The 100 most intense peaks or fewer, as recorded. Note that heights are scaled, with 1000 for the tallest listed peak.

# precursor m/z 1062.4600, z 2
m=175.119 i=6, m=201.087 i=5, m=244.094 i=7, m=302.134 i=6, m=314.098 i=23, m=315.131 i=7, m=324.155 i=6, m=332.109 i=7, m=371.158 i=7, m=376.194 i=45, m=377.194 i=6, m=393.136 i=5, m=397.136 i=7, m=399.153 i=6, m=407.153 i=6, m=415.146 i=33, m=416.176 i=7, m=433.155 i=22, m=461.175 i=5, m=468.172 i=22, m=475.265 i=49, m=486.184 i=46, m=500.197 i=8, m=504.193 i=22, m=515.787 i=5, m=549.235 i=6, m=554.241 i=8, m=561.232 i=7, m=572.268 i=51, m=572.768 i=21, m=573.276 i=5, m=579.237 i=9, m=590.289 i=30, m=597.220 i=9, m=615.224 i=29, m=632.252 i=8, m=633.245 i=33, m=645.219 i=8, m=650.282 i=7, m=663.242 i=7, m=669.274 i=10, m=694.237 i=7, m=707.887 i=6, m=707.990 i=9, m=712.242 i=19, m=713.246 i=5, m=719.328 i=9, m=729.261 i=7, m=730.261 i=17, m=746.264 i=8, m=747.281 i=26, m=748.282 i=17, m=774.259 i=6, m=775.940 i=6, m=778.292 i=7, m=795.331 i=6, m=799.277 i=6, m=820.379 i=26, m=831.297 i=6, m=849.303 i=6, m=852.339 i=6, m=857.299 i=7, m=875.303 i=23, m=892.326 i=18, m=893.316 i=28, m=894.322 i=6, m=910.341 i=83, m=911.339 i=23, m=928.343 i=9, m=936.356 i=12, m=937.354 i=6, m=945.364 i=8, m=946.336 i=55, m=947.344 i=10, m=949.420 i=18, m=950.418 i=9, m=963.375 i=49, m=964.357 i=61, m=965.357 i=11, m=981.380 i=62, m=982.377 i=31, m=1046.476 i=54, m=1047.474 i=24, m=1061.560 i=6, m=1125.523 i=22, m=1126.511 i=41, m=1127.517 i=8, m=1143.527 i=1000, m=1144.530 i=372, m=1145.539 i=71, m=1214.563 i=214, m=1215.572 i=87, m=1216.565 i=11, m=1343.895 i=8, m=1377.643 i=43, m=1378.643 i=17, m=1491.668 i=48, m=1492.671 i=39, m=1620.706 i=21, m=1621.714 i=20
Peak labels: 175.119 = y_1, 376.194 = y_3, 475.265 = y_4, 590.289 = y_5, 719.328 = y_6, 820.379 = y_7, 949.420 = y_8, 1046.476 = y_9, 1143.527 = y_10, 572.268 = y_10^2+, 1214.563 = y_11, 1491.668 = y_13, 1620.706 = y_14, 332.109 = b_3, 433.155 = b_4, 504.193 = b_5, 747.281 = b_7, 910.341 = b_8, 981.380 = b_9, 1125.523 = y_10-H2O, 1126.511 = y_10-NH3, 314.098 = b_3-H2O, 415.146 = b_4-H2O, 486.184 = b_5-H2O, 615.224 = b_6-H2O, 729.261 = b_7-H2O, 892.326 = b_8-H2O, 893.316 = b_8-NH3, 963.375 = b_9-H2O, 964.357 = b_9-NH3, 201.087 = internal AE, 244.094 = internal EN, 302.134 = internal ETA, 315.131 = internal AEN, 324.155 = internal PPE, 407.153 = internal ENY, 416.176 = internal TAEN, 669.274 = internal PPETED, 377.194 = y_3 iso1, 572.768 = y_10^2+ iso1, 748.282 = b_7 iso1, 894.322 = b_8-NH3 iso1, 911.339 = b_8 iso1, 950.418 = y_8 iso1, 965.357 = b_9-NH3 iso1, 982.377 = b_9 iso1, 1047.474 = y_9 iso1, 1127.517 = y_10-NH3 iso1, 1144.530 = y_10 iso1, 1145.539 = y_10 iso2, 1215.572 = y_11 iso1, 1216.565 = y_11 iso2, 1492.671 = y_13 iso1, 1621.714 = y_14 iso1
Peptide matches:
1. DSETAENYAPPETEDVSNR: 0.99
Mods: none
Elemental formula: C86H130N24O39
Share of listed intensity explained: 86%
Bond coverage: 15 of 18
Source protein: Sperm acrosome membrane-associated protein 1 (SPACA1, Q9HBV2)
Residues: 55-73
Precursor neutral mass: 2122.905 Da
Order not fixed by the main ion series: D1-E3, S17-N18

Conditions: Taxonomy: Homo sapiens. Ions fragmented via HCD.